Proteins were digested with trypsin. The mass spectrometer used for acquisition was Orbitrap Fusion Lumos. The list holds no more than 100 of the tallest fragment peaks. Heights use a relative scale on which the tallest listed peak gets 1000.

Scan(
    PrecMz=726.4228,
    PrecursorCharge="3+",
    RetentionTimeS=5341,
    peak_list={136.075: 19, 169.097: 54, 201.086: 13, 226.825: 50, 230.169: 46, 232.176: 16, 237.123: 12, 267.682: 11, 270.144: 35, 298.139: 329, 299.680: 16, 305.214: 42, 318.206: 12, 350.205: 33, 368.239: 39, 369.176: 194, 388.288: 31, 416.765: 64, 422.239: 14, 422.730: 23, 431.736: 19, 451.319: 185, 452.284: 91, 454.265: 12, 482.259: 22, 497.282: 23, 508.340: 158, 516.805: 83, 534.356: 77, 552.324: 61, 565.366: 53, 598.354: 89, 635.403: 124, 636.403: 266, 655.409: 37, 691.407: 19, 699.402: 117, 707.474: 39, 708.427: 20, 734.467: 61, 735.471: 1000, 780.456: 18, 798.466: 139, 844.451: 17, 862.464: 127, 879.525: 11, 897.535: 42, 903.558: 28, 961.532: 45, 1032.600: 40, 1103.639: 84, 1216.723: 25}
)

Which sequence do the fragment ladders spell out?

The 3+ precursor ion, m/z 726.4228, has neutral mass 2176.247 Da.

The y series is read from the C-terminus and starts from water plus a proton (19.018):
y1 451.319: +432.301 = K(+304.21)
y2 598.354: +147.035 = M(+15.99)
y3 699.402: +101.048 = T
y4 862.464: +163.062 = Y
y5 961.532: +99.068 = V
Mass difference, last y ion to MH+: 1215.72 = an unassigned stretch

b ladder as read from the N-terminus, with a proton (1.007) as the base:
b1 452.284: +451.277 = F with the terminal +304.21
b2 565.366: +113.082 = L/I
b3 636.403: +71.037 = A
b4 735.471: +99.068 = V
b6 903.558: +168.087 = a gap consistent with A + P
b7 1032.600: +129.042 = E
b8 1103.639: +71.039 = A
b9 1216.723: +113.084 = L/I

What the steps support is [TMTpro]-FLAV[gap 168.087]EALVYTM[Oxidation]K[TMTpro]; they leave the rest open. Any L could be I.

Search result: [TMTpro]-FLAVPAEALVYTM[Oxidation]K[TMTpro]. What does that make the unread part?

168.087: PA, 168.090 by calculation
The whole peptide comes to 2176.246 Da, against 2176.247 measured.

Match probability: 99%
Assignments: 735.471 [b4+], 298.139 [int. PAE], 636.403 [b3+], 369.176 [int. PAEA], 451.319 [y1+], 798.466 [y4-CH4SO+], 862.464 [y4+], 635.403 [y3-CH4SO+], 699.402 [y3+], 452.284 [b1+], 598.354 [y2+], 1103.639 [b8+], 534.356 [y2-CH4SO+], 169.097 [int. PA], 565.366 [b2+], 961.532 [y5+], 305.214 [whole tag], 897.535 [y5-CH4SO+], 1032.600 [b7+], 707.474 [a4+], 350.205 [y3++], 903.558 [b6+], 1216.723 [b9+], 422.730 [y4-H2O++], 482.259 [int. PAEAL], 136.075 [imm. Y], 431.736 [y4++], 844.451 [y4-H2O+], 299.680 [y2++], 201.086 [int. AE], 318.206 [y3-CH4SO++], 267.682 [y2-CH4SO++]